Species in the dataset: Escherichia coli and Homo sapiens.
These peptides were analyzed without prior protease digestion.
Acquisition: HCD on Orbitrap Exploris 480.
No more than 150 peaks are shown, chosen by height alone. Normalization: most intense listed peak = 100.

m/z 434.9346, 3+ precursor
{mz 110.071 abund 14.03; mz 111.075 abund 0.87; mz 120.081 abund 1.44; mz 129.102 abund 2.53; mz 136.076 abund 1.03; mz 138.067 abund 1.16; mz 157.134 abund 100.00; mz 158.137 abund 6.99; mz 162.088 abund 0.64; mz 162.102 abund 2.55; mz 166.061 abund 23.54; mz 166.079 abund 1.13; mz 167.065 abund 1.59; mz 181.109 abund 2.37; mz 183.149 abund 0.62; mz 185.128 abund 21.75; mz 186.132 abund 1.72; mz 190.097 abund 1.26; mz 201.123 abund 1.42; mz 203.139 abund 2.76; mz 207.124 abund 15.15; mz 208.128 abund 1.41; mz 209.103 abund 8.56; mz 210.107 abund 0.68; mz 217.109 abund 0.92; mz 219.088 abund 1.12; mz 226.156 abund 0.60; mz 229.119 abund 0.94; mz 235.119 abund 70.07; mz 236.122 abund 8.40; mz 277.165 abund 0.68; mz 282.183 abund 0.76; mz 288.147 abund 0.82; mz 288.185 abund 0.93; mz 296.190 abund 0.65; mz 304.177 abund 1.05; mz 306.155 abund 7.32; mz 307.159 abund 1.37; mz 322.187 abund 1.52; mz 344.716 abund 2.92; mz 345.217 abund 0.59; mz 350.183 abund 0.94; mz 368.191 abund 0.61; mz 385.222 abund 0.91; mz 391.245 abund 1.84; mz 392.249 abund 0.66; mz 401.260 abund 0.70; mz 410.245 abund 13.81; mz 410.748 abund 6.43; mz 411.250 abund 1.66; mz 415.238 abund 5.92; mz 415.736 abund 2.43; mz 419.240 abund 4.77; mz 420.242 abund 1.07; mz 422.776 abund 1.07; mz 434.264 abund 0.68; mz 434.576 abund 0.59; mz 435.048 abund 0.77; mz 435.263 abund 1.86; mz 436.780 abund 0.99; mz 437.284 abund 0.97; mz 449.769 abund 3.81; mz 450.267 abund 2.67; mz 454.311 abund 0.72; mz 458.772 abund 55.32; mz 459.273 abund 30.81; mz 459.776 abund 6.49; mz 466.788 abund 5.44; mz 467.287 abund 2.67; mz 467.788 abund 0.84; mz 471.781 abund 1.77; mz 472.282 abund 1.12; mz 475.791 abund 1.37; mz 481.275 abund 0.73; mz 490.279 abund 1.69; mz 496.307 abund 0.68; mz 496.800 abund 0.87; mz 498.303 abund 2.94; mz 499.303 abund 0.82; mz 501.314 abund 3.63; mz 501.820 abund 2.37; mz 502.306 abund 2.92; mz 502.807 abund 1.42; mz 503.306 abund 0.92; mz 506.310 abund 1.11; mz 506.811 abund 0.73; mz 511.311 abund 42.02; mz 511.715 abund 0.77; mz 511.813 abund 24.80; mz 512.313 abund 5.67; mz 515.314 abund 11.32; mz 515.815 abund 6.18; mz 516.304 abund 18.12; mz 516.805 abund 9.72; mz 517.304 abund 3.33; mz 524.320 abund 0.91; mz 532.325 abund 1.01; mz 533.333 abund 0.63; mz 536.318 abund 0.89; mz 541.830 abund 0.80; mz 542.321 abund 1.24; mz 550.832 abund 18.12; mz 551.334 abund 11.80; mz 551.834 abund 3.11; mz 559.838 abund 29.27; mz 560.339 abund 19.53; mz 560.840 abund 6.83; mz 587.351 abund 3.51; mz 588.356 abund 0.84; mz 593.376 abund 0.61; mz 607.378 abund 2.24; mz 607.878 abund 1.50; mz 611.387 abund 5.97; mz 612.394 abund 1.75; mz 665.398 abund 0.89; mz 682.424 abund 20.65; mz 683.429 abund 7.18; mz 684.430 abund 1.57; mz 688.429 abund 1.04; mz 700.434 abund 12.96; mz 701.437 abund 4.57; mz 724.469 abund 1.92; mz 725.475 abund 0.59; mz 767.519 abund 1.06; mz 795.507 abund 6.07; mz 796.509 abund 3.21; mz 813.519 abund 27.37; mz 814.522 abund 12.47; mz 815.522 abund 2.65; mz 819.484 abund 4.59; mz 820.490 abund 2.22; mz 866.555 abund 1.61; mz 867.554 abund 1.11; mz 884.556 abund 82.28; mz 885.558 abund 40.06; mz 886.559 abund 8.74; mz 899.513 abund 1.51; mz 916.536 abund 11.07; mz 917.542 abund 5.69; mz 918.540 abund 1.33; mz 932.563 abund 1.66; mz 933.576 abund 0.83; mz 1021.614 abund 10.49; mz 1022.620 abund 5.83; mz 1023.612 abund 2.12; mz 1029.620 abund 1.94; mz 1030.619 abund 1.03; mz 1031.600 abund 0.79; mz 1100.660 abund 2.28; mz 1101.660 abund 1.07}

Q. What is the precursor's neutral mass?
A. Neutral mass: 1301.782 Da; formula: (m/z − 1.00728) × 3.

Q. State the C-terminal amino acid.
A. Alanine, symbol A.

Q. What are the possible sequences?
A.
1. ALPHAILRLDLA	near certain

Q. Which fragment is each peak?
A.
- 203.139: y2
- 587.351: y5
- 700.434: y6
- 813.519: y7
- 884.556: y8
- 1021.614: y9
- 511.311: y9^2+
- 559.838: y10^2+
- 185.128: b2
- 282.183: b3
- 419.240: b4
- 490.279: b5
- 436.780: b8^2+
- 1100.660: b10
- 550.832: b10^2+
- 607.378: b11^2+
- 682.424: y6-H2O
- 795.507: y7-H2O
- 502.306: y9-H2O^2+
- 541.830: b10-H2O^2+
- 542.321: b10-NH3^2+
- 157.134: a2
- 391.245: a4
- 181.109: internal-HA-CO
- 201.123: internal-LD-CO
- 207.124: internal-PH-CO
- 209.103: internal-HA
- 229.119: internal-LD
- 235.119: internal-PH
- 306.155: internal-PHA
- 322.187: internal-HAI
- 385.222: internal-RLD
- 454.311: internal-AILR
- 498.303: internal-LRLD
- 532.325: internal-PHAIL
- 688.429: internal-PHAILR
- 110.071: H immonium
- 111.075: H immonium iso1
- 158.137: a2 iso1
- 186.132: b2 iso1
- 208.128: internal-PH-CO iso1
- 210.107: internal-HA iso1
- 236.122: internal-PH iso1
- 307.159: internal-PHA iso1
- 392.249: a4 iso1
- 420.242: b4 iso1
- 437.284: b8^2+ iso1
- 499.303: internal-LRLD iso1
- 502.807: y9-H2O^2+ iso1
- 503.306: y9-H2O^2+ iso2
- 511.813: y9^2+ iso1
- 512.313: y9^2+ iso2
- 533.333: internal-PHAIL iso1
- 551.334: b10^2+ iso1
- 551.834: b10^2+ iso2
- 560.339: y10^2+ iso1
- 560.840: y10^2+ iso2
- 588.356: y5 iso1
- 607.878: b11^2+ iso1
- 683.429: y6-H2O iso1
- 684.430: y6-H2O iso2
- 701.437: y6 iso1
- 796.509: y7-H2O iso1
- 814.522: y7 iso1
- 815.522: y7 iso2
- 885.558: y8 iso1
- 886.559: y8 iso2
- 1022.620: y9 iso1
- 1101.660: b10 iso1

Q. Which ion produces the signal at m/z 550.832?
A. The signal at m/z 550.832 is annotated b10^2+: the first 10 residues (ALPHAILRLD), charge 2+.